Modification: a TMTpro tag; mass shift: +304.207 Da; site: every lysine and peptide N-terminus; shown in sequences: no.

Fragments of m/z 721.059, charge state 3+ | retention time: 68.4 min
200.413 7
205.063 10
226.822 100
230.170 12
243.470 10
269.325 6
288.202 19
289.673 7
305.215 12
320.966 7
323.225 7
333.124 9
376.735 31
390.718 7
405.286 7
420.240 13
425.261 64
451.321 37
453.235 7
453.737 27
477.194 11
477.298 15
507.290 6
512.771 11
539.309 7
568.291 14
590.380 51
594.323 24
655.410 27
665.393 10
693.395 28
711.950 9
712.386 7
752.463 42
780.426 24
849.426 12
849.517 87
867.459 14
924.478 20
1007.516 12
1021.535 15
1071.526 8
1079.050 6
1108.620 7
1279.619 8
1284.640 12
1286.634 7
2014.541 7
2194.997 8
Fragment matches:
451.321,y(1) +K
655.410,y(3) +GF
752.463,y(4) +P
376.735,y(4)++
849.517,y(5) +P
425.261,y(5)++
507.290,b(2) +MA
594.323,b(3) +S
693.395,b(4) +V
780.426,b(5) +S
867.459,b(6) +S
924.478,b(7) +G
1007.516,b(8)-CH4SO
205.063,internal-GM(+15.99)
333.124,internal-GM(+15.99)Q
305.215,cleaved tag
Possible sequences:
1. MASVSSGM(+15.99)QLPPGFK [0.99]
Modifications: oxidation on M8
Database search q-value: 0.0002
Residues the ladder does not order: M1-A2, M8-L10, G13-F14

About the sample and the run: Proteins were cut into peptides with trypsin. Mass spectrometer used: Orbitrap Fusion Lumos.